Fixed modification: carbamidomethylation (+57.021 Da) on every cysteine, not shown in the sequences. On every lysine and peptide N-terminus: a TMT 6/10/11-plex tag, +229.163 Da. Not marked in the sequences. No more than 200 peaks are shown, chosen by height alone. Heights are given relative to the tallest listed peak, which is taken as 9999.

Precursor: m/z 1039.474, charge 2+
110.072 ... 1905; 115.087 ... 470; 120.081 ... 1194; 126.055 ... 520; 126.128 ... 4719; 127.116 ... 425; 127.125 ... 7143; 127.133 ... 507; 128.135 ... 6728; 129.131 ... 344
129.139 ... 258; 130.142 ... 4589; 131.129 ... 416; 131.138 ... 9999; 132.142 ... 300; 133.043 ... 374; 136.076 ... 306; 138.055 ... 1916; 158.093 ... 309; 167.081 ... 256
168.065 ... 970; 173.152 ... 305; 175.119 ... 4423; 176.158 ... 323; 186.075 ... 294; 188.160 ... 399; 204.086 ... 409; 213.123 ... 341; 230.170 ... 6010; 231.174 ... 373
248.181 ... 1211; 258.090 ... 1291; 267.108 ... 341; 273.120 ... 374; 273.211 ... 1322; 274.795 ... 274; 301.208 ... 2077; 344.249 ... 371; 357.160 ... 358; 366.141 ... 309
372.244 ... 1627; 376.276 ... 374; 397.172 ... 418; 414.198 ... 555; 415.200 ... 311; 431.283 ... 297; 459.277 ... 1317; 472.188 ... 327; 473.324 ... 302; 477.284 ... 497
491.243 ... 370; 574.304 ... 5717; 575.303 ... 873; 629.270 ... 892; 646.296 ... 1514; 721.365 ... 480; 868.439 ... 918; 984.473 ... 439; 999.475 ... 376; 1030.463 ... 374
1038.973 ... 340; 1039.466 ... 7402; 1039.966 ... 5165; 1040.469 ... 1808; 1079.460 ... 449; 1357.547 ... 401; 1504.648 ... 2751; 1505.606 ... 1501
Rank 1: AASN(deam)FFMSSCVPCVDR
ID confidence: near certain, 99%
PTMs: deamidation on N4
Molecular formula: C85[13C]4H137N22[15N]O28S3
Calculated mass: 2076.9270 Da
Share of listed intensity explained: 84%
Cleavages seen: 9 of 15
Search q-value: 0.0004
Protein match: Serotransferrin (TF, A0ABI7XZV6)
Residues: 168-183
Taxon: Felis catus
Measured neutral mass: 2076.933 Da
Residues the ladder does not order: S8-V11, P12-D15
Interpreted peaks: 120.08 immonium F, 126.13 reporter ion, 127.13 reporter ion, 127.13 reporter ion, 128.14 reporter ion, 129.13 reporter ion, 129.14 reporter ion, 130.14 reporter ion, 131.14 reporter ion, 132.14 reporter ion iso1, 133.04 immonium C(cam), 158.09 y1-NH3, 175.12 y1, 230.17 intact tag, 231.17 intact tag iso1, 258.09 int PC, 273.12 y2-NH3, 273.21 a1, 301.21 b1, 344.25 a2, 357.16 int CVP, 372.24 b2, 431.28 a3, 459.28 b3, 472.19 int PCVD, 574.30 b4, 575.30 b4 iso1, 629.27 y5-NH3, 646.30 y5, 721.37 b5, 868.44 b6, 999.48 b7, 1030.46 precursor-H2O(2+), 1039.47 precursor(2+), 1039.97 precursor(2+) iso1, 1040.47 precursor(2+) iso2, 1079.46 y9, 1357.55 y11, 1504.65 y12

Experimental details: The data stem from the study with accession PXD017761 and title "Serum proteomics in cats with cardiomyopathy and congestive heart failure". Sample species: Felis catus. Conditions of this sample: material: serum. The digestion used trypsin. Acquired on Q Exactive.